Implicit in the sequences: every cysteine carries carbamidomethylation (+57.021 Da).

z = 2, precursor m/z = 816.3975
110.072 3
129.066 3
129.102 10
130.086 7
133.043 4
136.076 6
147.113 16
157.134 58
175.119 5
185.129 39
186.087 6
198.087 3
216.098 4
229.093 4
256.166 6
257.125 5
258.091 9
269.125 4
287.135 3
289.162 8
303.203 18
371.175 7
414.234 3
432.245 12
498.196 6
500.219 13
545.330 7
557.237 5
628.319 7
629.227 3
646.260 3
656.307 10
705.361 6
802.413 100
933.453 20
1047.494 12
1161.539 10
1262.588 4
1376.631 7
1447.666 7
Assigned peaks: internal-AG = 129.066, y(1)-H2O = 129.102, y(1)-NH3 = 130.086, imm(C(cam)) = 133.043, y(1) = 147.113, a(2) = 157.134, b(2) = 185.129, internal-AGG = 186.087, internal-TN-H2O = 198.087, internal-TN = 216.098, internal-NN = 229.093, b(3) = 256.166, internal-PC = 258.091, internal-AGGT = 287.135, y(3) = 303.203, internal-PCL = 371.175, y(4)-H2O = 414.234, y(4) = 432.245, internal-PCLE = 500.219, y(5) = 545.330, internal-PCLEG = 557.237, internal-PCLEGV = 656.307, y(6) = 705.361, y(7) = 802.413, y(8) = 933.453, y(9) = 1047.494, y(10) = 1161.539, y(11) = 1262.588, y(13) = 1376.631, y(14) = 1447.666
Likeliest peptide: AIAGGTNNMPCLEGVK (confidence 0.99)
Modified residues: only the fixed ones
Molecular formula: C67H114N20O23S2
Calculated monoisotopic mass: 1630.7807 Da
Intensity explained: 89%
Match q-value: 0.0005
Termini: one end was not made by the enzyme
Order taken from the database: A1-I2, G14-V15

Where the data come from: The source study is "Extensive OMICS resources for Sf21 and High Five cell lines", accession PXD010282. Organisms in this study: Spodoptera frugiperda and Trichoplusia ni. Recorded for this sample: strain: Sf21; material: cells; extract: tryptic peptides, high pH reversed-phase prefractionated; method: MaxQuant Andromeda peak list, HCD FTMS. The protein sample was treated with trypsin for digestion. Where isotope peaks gave a fragment's charge, it was converted to its singly charged m/z.